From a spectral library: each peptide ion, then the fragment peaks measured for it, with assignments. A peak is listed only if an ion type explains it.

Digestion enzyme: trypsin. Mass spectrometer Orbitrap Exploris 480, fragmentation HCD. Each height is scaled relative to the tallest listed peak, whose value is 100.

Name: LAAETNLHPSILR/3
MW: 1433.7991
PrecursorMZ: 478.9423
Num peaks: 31
102.056 4 imm. E
110.072 12 imm. H
115.087 5 int(AA-28)
143.082 5 int(AA)
157.134 47 a2
173.094 5 int(AE-28)
175.120 8 y1
185.129 30 b2
201.089 9 int(AE)
216.099 6 int(TN)
256.168 3 b3
272.126 3 int(AAE)
302.138 3 int(AET)
361.720 7 y6(2+)
416.179 3 int(AETN)
466.240 3 int(TNLH)
475.288 6 y8(2+)
488.322 5 y4
525.808 21 y9(2+)
581.323 7 y10-18(2+)
585.375 100 y5
590.332 13 y10(2+)
600.306 3 b6
617.339 9 y11-17(2+)
625.850 40 y11(2+)
652.857 6 y12-17(2+)
661.368 23 y12(2+)
722.435 42 y6
835.522 11 y7
949.562 9 y8
1050.610 9 y9
Posterior probability: 99%

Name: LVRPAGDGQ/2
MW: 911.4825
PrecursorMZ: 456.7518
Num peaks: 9
130.051 39 y1-17
147.078 35 y1
185.167 99 a2
187.074 39 y2-17
369.263 41 b3
448.244 41 precursor-17(2+)
700.347 100 y7
709.403 68 b7
766.423 89 b8
Posterior probability: 95%